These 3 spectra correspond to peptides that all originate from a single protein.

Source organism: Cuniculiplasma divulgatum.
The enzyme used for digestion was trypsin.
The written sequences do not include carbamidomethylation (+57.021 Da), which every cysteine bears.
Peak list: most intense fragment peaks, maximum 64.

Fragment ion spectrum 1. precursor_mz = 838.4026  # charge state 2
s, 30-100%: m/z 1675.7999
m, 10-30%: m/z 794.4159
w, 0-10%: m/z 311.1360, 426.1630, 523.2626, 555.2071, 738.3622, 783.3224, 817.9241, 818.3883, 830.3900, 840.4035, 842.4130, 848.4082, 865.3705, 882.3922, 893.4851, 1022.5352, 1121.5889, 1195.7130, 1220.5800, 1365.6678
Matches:
1. YFDEVEVGTIYANR	secure
Fragment annotation:
311.1360  b2
426.1630  b3
523.2626  y4
555.2071  b4
783.3224  b6
794.4159  y7
882.3922  b7
893.4851  y8
1022.5352  y9
1121.5889  y10
1365.6678  y12
1675.7999  prec

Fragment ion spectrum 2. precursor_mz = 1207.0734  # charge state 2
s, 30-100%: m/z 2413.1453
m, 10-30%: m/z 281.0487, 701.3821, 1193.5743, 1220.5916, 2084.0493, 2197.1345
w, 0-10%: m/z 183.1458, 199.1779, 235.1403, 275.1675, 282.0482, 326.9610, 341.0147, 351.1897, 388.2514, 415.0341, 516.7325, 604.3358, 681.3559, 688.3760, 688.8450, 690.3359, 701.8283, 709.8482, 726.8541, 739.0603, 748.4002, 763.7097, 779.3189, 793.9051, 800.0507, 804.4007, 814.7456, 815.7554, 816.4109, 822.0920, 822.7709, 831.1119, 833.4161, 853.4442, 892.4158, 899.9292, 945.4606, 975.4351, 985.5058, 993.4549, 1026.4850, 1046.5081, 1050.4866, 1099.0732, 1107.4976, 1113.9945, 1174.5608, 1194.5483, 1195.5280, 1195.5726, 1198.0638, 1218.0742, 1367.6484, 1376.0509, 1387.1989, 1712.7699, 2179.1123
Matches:
1. INESDYGLTGGIFTEDPSEIQK	secure
Fragment annotation:
275.1675  y2
388.2514  y3
604.3358  y5
701.3821  y6
779.3189  b7
816.4109  y7
892.4158  b8
945.4606  y8
975.4351  b9-H2O
993.4549  b9
1046.5081  y9
1050.4866  b10
1107.4976  b11
1193.5743  y10
1198.0638  prec-H2O^2
1220.5916  b12
1367.6484  b13
1712.7699  b16
2413.1453  prec

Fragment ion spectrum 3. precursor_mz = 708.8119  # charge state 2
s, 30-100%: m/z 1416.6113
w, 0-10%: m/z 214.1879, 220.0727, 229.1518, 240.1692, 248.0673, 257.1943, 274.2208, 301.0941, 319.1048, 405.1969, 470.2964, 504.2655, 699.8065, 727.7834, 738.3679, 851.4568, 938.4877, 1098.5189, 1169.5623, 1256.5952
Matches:
1. CSACSIAYVEEK	secure
Fragment annotation:
220.0727  a2
248.0673  b2
301.0941  b3-H2O
319.1048  b3
405.1969  y3
504.2655  y4
699.8065  prec-H2O^2
738.3679  y6
851.4568  y7
938.4877  y8
1098.5189  y9
1169.5623  y10
1256.5952  y11
1416.6113  prec

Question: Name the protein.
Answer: L-glutamate gamma-semialdehyde dehydrogenase (CPM_1334, A0A1N5VFG4).

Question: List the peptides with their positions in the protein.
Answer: CSACSIAYVEEK (317-328), INESDYGLTGGIFTEDPSEIQK (434-455), YFDEVEVGTIYANR (456-469).

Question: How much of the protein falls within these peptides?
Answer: 9% of the protein: 48 of 516 residues.